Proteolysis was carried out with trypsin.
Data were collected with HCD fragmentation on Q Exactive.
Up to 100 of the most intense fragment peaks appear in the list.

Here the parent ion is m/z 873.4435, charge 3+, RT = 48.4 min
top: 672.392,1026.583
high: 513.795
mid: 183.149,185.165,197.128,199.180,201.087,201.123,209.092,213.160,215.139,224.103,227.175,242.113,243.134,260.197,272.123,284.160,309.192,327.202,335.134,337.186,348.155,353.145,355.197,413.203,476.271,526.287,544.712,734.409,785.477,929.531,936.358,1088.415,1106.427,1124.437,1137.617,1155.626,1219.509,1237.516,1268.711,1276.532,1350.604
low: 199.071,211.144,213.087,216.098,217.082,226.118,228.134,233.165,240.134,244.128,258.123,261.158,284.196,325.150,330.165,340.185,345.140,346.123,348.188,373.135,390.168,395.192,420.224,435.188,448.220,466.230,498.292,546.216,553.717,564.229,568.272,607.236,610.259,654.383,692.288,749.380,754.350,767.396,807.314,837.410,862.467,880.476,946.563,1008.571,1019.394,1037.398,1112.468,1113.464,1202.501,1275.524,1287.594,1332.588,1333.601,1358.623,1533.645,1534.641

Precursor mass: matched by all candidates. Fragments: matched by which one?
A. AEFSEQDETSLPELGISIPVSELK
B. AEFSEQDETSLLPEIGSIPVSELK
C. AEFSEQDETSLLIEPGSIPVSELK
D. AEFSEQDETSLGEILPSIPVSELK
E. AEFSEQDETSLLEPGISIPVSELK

C = AEFSEQDETSLLIEPGSIPVSELK. b and y ions that find a matching peak: 14 for A, 17 for B, 20 for C, 14 for D and 16 for E.

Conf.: 0.99
Explained peaks: IP-CO internal (183.15); PV internal (197.13); SE-H2O internal (199.07); LL-CO internal (199.18); b2+ (201.09); SL internal (201.12); IP internal (211.14); IE-CO internal (215.14); SE internal (217.08); PGS-H2O internal (224.10); LL internal (227.18); PGS internal (242.11); IE internal (243.13); y2+ (260.20); PVS internal (284.16); SEL internal (330.17); IEP internal (340.19); SEQ internal (345.14); DET internal (346.12); b3+ (348.16); PGSI internal (355.20); EQD internal (373.14); PVSE internal (413.20); b4+ (435.19); y4+ (476.27); y10++ (513.80); PVSEL internal (526.29); b5-H2O+ (546.22); b5+ (564.23); y6-H2O+ (654.38); y6+ (672.39); b6+ (692.29); y7+ (785.48); b7+ (807.31); y9+ (929.53); b8+ (936.36); y10-H2O+ (1008.57); b9-H2O+ (1019.39); y10+ (1026.58); b9+ (1037.40); b10-H2O+ (1106.43); b10+ (1124.44); y11-H2O+ (1137.62); y11+ (1155.63); b11-H2O+ (1219.51); b11+ (1237.52); y12+ (1268.71); b12-H2O+ (1332.59); b12-H2O+ iso1 (1333.60); b12+ (1350.60)